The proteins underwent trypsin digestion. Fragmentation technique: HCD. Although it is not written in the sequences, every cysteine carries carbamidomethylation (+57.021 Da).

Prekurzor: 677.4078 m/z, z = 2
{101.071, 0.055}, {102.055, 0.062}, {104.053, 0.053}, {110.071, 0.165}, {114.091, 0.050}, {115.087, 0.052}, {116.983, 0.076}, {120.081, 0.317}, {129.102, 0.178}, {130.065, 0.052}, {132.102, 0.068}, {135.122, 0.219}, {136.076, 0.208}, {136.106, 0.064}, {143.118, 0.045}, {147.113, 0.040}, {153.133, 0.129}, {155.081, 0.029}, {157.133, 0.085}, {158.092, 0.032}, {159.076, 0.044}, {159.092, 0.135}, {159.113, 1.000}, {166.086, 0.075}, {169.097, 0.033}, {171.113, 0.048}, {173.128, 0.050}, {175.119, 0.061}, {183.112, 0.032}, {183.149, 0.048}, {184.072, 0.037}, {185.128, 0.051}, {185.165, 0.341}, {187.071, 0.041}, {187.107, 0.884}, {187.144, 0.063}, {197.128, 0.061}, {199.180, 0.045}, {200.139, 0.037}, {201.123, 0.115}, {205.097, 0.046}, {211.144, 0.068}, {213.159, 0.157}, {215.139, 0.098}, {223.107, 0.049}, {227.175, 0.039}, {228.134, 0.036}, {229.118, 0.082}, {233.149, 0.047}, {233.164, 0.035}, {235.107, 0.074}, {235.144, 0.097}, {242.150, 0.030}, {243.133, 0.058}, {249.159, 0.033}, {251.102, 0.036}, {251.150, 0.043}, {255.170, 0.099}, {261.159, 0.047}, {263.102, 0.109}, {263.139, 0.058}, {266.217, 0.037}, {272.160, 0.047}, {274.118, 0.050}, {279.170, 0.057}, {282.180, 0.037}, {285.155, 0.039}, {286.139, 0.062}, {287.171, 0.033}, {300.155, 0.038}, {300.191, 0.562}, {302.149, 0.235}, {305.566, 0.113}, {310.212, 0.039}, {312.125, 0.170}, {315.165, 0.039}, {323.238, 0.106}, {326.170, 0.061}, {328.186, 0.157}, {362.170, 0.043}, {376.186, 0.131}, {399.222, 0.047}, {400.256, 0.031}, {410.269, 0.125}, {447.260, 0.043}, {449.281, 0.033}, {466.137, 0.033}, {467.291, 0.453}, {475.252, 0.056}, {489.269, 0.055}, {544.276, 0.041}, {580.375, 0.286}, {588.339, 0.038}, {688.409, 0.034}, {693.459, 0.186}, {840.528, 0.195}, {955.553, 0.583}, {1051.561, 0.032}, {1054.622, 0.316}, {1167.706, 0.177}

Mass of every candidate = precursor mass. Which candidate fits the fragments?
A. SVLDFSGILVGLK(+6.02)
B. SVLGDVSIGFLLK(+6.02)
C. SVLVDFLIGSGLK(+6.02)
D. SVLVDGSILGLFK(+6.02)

C fits best. Count the b and y ions that match: 7 for A, 6 for B, 13 for C and 7 for D.

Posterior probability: 99%
Annotation:
mz,ion
120.081,imm. F
135.122,y1-H2O
136.106,y1-NH3
143.118,IG-CO internal
153.133,y1
159.113,a2
169.097,b2-H2O
171.113,IG internal
185.165,VL-CO internal
187.107,b2
199.180,LI-CO internal
213.159,VL internal
227.175,LI internal
233.164,FL-CO internal
235.107,DF-CO internal
261.159,FL internal
263.102,DF internal
266.217,y2
282.180,b3-H2O
300.191,b3
315.165,IGSG internal
323.238,y3
328.186,LVD internal
362.170,VDF internal
376.186,DFL internal
410.269,y4
449.281,y5-H2O
467.291,y5
475.252,LVDF internal
489.269,DFLI internal
580.375,y6
693.459,y7
840.528,y8
955.553,y9
1054.622,y10
1167.706,y11